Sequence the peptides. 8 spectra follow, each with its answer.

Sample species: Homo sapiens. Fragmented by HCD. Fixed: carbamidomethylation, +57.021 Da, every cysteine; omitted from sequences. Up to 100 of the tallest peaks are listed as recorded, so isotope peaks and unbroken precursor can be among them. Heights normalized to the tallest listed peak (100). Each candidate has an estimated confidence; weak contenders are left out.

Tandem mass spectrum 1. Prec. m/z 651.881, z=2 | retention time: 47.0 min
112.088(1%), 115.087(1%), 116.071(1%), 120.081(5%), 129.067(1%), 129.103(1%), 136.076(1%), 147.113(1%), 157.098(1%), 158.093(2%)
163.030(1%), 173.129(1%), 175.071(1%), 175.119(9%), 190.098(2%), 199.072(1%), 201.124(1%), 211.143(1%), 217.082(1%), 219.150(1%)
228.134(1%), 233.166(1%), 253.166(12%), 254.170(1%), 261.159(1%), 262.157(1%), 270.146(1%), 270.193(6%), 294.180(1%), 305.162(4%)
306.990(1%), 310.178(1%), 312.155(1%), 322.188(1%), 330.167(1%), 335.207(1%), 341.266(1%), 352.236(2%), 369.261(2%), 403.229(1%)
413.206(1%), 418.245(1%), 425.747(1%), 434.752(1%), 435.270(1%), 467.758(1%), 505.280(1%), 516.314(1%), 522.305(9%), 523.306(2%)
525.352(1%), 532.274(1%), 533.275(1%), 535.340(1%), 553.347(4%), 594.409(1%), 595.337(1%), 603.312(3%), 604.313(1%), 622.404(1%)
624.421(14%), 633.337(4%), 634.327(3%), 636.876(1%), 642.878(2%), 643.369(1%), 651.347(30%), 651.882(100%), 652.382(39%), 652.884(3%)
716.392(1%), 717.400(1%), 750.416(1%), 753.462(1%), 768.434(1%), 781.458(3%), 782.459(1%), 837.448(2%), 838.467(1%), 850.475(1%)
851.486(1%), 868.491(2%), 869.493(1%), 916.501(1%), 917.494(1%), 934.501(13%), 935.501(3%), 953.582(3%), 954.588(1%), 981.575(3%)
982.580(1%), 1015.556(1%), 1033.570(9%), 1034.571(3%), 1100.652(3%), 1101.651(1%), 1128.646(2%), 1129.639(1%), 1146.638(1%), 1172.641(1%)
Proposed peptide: LRVPSVESLFR
Probability correct: 0.99
Monoisotopic mass: 1301.7456 Da; Bond coverage: 9 of 10; Neutral mass: 1301.747 Da; Residues whose order the peaks leave open: V6-E7
Peak assignments: parent++ at 651.882, parent++ isotope at 652.382, y8 at 934.501, b2-NH3 at 253.166, y9 at 1033.570, y4 at 522.305, y1 at 175.119, b2 at 270.193, Imm-F at 120.081, y5-H2O at 633.337, y2-NH3 at 305.162, b5 at 553.347, b7 at 781.458, b9 at 981.575, y8 isotope at 935.501, a10 at 1100.652, parent++ 2nd isotope at 652.884, a9 at 953.582, y5-NH3 at 634.327, y9 isotope at 1034.571, y1-NH3 at 158.093, parent-H2O++ at 642.878, y7 at 837.448, b10 at 1128.646, b3 at 369.261, b8 at 868.491, y4 isotope at 523.306, b3-NH3 at 352.236, a10 isotope at 1101.651, y8++ at 467.758, internal-SL-CO at 173.129, parent-NH3++ at 643.369, a3 at 341.266, a7 at 753.462, b10 isotope at 1129.639, b8-H2O at 850.475, internal-ESL-H2O at 312.155, a5 at 525.352, y10++ at 595.337, y2 at 322.188, b9 isotope at 982.580, y3 at 435.270, b7 isotope at 782.459, internal-SL at 201.124, b2-NH3 isotope at 254.170, y6 at 750.416, y3-NH3 at 418.245, internal-ESL at 330.167, Imm-R-NH3 at 112.088, b8-H2O++ at 425.747, internal-ES-H2O at 199.072, y4-NH3 at 505.280, internal-PSVE at 413.206, y9-H2O at 1015.556, b5-H2O at 535.340, internal-ES at 217.082, b8++ at 434.752, internal-LF-CO at 233.166, b8 isotope at 869.493, internal-LF at 261.159, y10-NH3 at 1172.641, a9 isotope at 954.588

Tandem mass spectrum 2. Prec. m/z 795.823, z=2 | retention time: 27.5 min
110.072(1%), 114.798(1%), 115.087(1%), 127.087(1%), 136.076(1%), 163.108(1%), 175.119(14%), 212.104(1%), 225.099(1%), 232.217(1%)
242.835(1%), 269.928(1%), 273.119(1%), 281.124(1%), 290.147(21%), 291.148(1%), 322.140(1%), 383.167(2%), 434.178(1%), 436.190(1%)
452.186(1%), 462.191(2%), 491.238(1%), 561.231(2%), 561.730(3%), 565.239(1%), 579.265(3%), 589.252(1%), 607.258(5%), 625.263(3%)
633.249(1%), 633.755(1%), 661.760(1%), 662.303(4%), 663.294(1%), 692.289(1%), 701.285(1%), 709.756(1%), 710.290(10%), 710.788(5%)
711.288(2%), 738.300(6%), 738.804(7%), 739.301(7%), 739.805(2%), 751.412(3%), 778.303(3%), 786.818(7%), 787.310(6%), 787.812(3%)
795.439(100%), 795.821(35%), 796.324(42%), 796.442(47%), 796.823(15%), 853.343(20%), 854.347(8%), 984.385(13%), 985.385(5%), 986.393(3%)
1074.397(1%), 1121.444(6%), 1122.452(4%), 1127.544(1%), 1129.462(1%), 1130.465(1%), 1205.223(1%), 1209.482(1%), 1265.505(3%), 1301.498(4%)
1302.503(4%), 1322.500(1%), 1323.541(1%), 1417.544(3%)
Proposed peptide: GGGPGGSHMGGNYGDDR
Probability correct: 0.99
Monoisotopic mass: 1589.6277 Da; Bond coverage: 12 of 16; Neutral mass: 1589.631 Da; Residues whose order the peaks leave open: G10-N12, G14-D15
Peak assignments: parent++ isotope at 796.324, parent++ at 795.821, y2 at 290.147, y8 at 853.343, parent++ 2nd isotope at 796.823, y1 at 175.119, y9 at 984.385, y14++ at 710.290, y8 isotope at 854.347, y15++ at 738.804, parent-H2O++ at 786.818, y15++ isotope at 739.301, b9 at 738.300, y10 at 1121.444, b8 at 607.258, y14++ isotope at 710.788, y9 isotope at 985.385, y10 isotope at 1122.452, b15 at 1301.498, b15 isotope at 1302.503, y7-H2O at 778.303, y5 at 625.263, y9 2nd isotope at 986.393, a8 at 579.265, y12 at 1265.505, y4 at 462.191, y14++ 2nd isotope at 711.288, y10++ at 561.231, y15++ 2nd isotope at 739.805, b6 at 383.167, b7-H2O at 452.186, y12++ isotope at 633.755, b8-H2O at 589.252, b13 at 1129.462, y12++ at 633.249, internal-SH at 225.099, y2-NH3 at 273.119, b13 isotope at 1130.465, y14-H2O++ at 701.285, Imm-Y at 136.076, Imm-H at 110.072, y13++ at 661.760, y2 isotope at 291.148, internal-GGP at 212.104

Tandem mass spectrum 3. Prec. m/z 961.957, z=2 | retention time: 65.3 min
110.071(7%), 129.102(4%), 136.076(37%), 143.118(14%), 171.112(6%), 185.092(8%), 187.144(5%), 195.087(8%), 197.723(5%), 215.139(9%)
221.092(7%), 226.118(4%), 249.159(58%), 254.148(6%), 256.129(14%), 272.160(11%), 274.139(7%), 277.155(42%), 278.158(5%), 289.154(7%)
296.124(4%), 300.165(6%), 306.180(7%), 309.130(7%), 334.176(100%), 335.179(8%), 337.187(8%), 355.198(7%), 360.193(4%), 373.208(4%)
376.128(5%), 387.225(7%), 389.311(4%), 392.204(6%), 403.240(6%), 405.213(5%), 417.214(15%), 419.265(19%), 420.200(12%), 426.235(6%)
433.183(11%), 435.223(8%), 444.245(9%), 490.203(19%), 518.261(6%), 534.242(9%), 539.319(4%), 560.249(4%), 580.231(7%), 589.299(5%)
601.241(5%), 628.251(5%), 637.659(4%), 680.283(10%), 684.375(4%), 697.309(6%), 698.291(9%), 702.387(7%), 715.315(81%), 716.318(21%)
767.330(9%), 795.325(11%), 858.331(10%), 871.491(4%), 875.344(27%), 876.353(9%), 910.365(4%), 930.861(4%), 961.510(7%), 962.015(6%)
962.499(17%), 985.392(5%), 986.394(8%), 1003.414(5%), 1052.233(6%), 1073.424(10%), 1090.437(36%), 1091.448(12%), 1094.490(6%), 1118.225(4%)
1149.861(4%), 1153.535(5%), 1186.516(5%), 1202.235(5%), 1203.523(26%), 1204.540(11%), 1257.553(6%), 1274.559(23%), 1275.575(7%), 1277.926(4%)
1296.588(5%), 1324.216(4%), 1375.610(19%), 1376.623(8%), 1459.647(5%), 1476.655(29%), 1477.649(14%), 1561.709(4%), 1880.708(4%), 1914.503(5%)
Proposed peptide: LYGITTALSQCPQGHNY
Probability correct: 0.99
Monoisotopic mass: 1921.8992 Da; Bond coverage: 13 of 16; Neutral mass: 1921.899 Da; Residues whose order the peaks leave open: L1-Y2, P12-Q13, N16-Y17
Peak assignments: b3 at 334.176, y6 at 715.315, a2 at 249.159, b2 at 277.155, Imm-Y at 136.076, y9 at 1090.437, y13 at 1476.655, y7 at 875.344, y10 at 1203.523, y11 at 1274.559, y6 isotope at 716.318, y12 at 1375.610, y4 at 490.203, y13 isotope at 1477.649, internal-GI-CO at 143.118, internal-TTA-H2O at 256.129, internal-PQGH at 420.200, y9 isotope at 1091.448, internal-GIT at 272.160, y3 at 433.183, y6-NH3 at 698.291, internal-PQGHN at 534.242, y7 isotope at 876.353, internal-IT at 215.139, y12 isotope at 1376.623, internal-YGIT at 435.223, b3 isotope at 335.179, internal-GH at 195.087, internal-ITTA at 387.225, internal-TTA at 274.139, b7-H2O at 702.387, internal-YG at 221.092, a3 at 306.180, internal-GHN at 309.130, Imm-H at 110.071, internal-GIT-H2O at 254.148, internal-GI at 171.112, y8 at 1003.414, y5-NH3 at 601.241, b2 isotope at 278.158, internal-SQC at 376.128, internal-IT-CO at 187.144, y2 at 296.124, internal-PQ at 226.118, internal-GITT at 373.208

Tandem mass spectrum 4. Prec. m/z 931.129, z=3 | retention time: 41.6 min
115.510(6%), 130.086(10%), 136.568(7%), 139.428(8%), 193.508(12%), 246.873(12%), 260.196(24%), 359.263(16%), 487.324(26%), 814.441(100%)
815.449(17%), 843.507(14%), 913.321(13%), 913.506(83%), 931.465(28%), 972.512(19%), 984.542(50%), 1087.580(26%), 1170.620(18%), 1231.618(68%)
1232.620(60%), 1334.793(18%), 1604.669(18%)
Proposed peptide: GVRTSDVVVAGEFDQGSDEENIQVLK
Probability correct: 0.90
Monoisotopic mass: 2790.3672 Da; Bond coverage: 10 of 25; Neutral mass: 2790.365 Da; Residues whose order the peaks leave open: G1-V8, G11-E12, F13-Q15, G16-S17, D18-E19, E20-I22, L25-K26
Peak assignments: b8 at 814.441, b9 at 913.506, y11 at 1231.618, y11 isotope at 1232.620, b10 at 984.542, y9 at 1087.580, y4 at 487.324, y2 at 260.196, b12 at 1170.620, b8 isotope at 815.449, y3 at 359.263, y7 at 843.507, y1-NH3 at 130.086

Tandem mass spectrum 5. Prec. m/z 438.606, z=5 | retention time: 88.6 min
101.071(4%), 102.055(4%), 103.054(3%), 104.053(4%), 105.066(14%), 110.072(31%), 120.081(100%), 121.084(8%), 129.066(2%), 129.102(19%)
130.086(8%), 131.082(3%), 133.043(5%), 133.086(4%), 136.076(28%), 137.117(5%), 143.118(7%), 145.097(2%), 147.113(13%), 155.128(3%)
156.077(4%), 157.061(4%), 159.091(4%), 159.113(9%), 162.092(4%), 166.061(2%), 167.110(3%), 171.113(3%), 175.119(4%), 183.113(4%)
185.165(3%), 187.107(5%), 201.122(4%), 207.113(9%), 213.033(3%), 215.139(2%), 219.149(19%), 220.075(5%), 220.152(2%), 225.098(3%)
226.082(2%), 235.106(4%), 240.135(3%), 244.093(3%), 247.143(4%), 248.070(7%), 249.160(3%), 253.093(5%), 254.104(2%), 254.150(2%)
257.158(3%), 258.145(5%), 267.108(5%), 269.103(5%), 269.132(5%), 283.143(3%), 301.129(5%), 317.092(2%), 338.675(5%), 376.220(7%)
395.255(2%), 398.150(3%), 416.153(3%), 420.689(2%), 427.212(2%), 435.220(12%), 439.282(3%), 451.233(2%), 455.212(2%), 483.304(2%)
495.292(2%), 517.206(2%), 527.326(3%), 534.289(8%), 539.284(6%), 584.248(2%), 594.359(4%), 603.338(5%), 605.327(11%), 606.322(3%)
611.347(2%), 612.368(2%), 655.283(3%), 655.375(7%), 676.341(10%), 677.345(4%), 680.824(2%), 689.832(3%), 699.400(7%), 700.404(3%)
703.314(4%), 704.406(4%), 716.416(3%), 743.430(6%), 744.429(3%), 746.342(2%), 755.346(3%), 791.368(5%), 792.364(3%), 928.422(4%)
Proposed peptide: VFSCSVMHEALHN[+0.9840]HYTQK
Probability correct: 0.99
Monoisotopic mass: 2187.9830 Da; Bond coverage: 9 of 17; Neutral mass: 2187.994 Da; Residues whose order the peaks leave open: V1-F2, S3-V6, H8-L11, T16-Q17
Peak assignments: Imm-F at 120.081, Imm-H at 110.072, Imm-Y at 136.076, y1-H2O at 129.102, a2 at 219.149, y1 at 147.113, y5 at 676.341, internal-FS-CO at 207.113, internal-SV-CO at 159.113, y1-NH3 at 130.086, Imm-F isotope at 121.084, internal-SC at 248.070, y3 at 376.220, y4 at 539.284, internal-SC-CO at 220.075, y6 at 791.368, Imm-C(cam) at 133.043, internal-SV at 187.107, y2-NH3 at 258.145, y5++ at 338.675, internal-HN[+0.9840] at 253.093, internal-HY at 301.129, internal-HE at 267.108, Imm-Q at 101.071, y5 isotope at 677.345, Imm-E at 102.055, b2 at 247.143, Imm-M at 104.053, y7 at 928.422, internal-FS at 235.106, internal-MHE at 398.150, y6 isotope at 792.364, internal-HN[+0.9840]-CO at 225.098, y11++ at 689.832, internal-N[+0.9840]HY at 416.153, y12++ at 755.346, y2-H2O at 257.158, internal-N[+0.9840]HYT at 517.206, internal-HEAL at 451.233, a2 isotope at 220.152, y11-H2O++ at 680.824, y12-H2O++ at 746.342

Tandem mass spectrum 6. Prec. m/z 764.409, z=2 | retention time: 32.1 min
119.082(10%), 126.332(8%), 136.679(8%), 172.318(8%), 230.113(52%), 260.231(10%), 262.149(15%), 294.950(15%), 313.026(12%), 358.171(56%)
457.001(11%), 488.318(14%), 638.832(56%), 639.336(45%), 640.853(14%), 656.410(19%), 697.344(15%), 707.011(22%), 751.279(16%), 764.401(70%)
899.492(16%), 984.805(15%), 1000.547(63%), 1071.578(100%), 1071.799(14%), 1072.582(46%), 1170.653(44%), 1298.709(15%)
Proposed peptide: TQQVATENPALISR
Probability correct: 0.99
Monoisotopic mass: 1526.8053 Da; Bond coverage: 8 of 13; Neutral mass: 1526.803 Da; Residues whose order the peaks leave open: T1-Q2, E7-N8, P9-A10, S13-R14
Peak assignments: y10 at 1071.578, y9 at 1000.547, b3 at 358.171, b2 at 230.113, y10 isotope at 1072.582, y11 at 1170.653, y6 at 656.410, y8 at 899.492, y12 at 1298.709, y2 at 262.149, y4 at 488.318, y12-H2O++ at 640.853

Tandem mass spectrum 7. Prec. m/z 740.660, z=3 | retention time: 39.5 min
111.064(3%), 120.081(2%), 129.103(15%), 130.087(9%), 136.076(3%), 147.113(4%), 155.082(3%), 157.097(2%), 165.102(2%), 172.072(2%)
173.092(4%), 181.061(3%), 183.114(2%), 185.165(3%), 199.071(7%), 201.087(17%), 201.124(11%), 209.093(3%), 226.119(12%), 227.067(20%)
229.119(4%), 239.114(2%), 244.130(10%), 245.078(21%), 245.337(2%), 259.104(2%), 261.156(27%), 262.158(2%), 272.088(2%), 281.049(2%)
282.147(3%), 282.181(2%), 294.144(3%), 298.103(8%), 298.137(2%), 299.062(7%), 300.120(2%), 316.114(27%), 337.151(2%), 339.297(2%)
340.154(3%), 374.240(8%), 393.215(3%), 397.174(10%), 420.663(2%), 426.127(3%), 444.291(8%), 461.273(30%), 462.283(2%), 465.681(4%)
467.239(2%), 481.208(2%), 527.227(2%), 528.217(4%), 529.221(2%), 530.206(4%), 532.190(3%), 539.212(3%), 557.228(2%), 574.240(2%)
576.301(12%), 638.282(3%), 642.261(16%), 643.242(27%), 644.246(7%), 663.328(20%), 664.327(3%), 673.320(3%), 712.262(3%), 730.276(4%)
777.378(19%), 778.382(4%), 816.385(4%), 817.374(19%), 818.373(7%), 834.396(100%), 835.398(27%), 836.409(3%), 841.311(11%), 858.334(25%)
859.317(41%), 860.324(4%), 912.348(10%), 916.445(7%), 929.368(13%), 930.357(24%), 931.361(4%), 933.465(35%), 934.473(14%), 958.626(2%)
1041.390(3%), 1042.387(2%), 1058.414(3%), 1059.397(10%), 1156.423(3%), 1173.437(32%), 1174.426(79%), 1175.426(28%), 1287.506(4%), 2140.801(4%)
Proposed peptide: PPSDMDSEAEDLVGNSDSLNK
Probability correct: 0.99
Monoisotopic mass: 2218.9536 Da; Bond coverage: 18 of 20; Neutral mass: 2218.958 Da; Residues whose order the peaks leave open: P1-S3
Peak assignments: y8 at 834.396, b11 at 1174.426, b8 at 859.317, y9 at 933.465, y4 at 461.273, b11 isotope at 1175.426, y8 isotope at 835.398, y2 at 261.156, internal-AED at 316.114, b6 at 643.242, b9 at 930.357, internal-ED at 245.078, internal-ED-H2O at 227.067, y6 at 663.328, y7 at 777.378, y8-NH3 at 817.374, internal-EA at 201.087, y1-H2O at 129.103, y9 isotope at 934.473, y5 at 576.301, internal-SL at 201.124, b8-H2O at 841.311, y2-NH3 at 244.130, b10 at 1059.397, b4 at 397.174, b9-H2O at 912.348, y1-NH3 at 130.087, y3 at 374.240, internal-AED-H2O at 298.103, y9-NH3 at 916.445, b6 isotope at 644.246, y8-NH3 isotope at 818.373, b8 isotope at 860.324, y1 at 147.113, b9 isotope at 931.361, internal-DL at 229.119, y8-H2O at 816.385, internal-EA-CO at 173.092, b12 at 1287.506, b5 at 528.217, y7 isotope at 778.382, b7 at 730.276, b10-H2O at 1041.390, b11-H2O at 1156.423, b3 at 282.147, b7-H2O at 712.262, y6 isotope at 664.327, b10-H2O isotope at 1042.387, b5 isotope at 529.221, internal-GNS at 259.104, y9++ at 467.239, internal-PSD at 300.120, internal-VG at 157.097, y2 isotope at 262.158, internal-SL-H2O at 183.114, internal-GN at 172.072

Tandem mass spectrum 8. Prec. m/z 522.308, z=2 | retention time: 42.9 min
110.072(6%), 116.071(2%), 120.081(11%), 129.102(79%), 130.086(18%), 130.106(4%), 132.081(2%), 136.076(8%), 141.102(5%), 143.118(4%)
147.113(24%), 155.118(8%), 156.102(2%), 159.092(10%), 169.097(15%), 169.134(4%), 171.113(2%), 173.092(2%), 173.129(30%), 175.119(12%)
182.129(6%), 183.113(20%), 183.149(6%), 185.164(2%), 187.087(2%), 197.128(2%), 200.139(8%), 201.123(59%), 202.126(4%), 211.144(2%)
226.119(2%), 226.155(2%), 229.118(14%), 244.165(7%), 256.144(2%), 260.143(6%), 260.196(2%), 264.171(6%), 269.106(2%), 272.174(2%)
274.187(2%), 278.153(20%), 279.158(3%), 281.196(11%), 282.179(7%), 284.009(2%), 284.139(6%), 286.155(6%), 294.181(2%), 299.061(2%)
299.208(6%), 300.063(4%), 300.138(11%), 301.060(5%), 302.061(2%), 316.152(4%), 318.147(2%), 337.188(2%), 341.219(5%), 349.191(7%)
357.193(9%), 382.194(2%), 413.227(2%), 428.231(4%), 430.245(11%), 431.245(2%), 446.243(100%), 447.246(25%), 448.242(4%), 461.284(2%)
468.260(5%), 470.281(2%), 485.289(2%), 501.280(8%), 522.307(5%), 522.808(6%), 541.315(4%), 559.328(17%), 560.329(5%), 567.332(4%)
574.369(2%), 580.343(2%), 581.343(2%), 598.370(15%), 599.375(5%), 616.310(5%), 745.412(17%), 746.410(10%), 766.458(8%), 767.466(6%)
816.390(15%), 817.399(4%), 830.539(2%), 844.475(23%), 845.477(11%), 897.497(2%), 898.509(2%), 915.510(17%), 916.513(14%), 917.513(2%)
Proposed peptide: KAVWLPAMK
Probability correct: 0.99
Monoisotopic mass: 1042.5998 Da; Bond coverage: 8 of 8; Neutral mass: 1042.601 Da; Residues whose order the peaks leave open: none
Peak assignments: y4 at 446.243, y1-H2O at 129.102, y4 isotope at 447.246, y1 at 147.113, y7 at 844.475, b2-NH3 at 183.113, y2 at 278.153, y1-NH3 at 130.086, y8 at 915.510, y6 at 745.412, y5 at 559.328, b5 at 598.370, internal-PA at 169.097, y8 isotope at 916.513, internal-PAM at 300.138, b3-H2O at 281.196, y7 isotope at 845.477, y6 isotope at 746.410, Imm-W at 159.092, internal-AVW at 357.193, b7 at 766.458, b2 at 200.139, b3-NH3 at 282.179, y3 at 349.191, b2-H2O at 182.129, internal-VW at 286.155, internal-LP-CO at 183.149, y2-H2O at 260.143, b7 isotope at 767.466, parent++ isotope at 522.808, b3 at 299.208, internal-PA-CO at 141.102, b5 isotope at 599.375, b4-NH3 at 468.260, y5 isotope at 560.329, parent++ at 522.307, y4-H2O at 428.231, y1-H2O isotope at 130.106, internal-AV-CO at 143.118, y2 isotope at 279.158, internal-LP at 211.144, b8 at 897.497, y8 2nd isotope at 917.513, internal-AV at 171.113, b4 at 485.289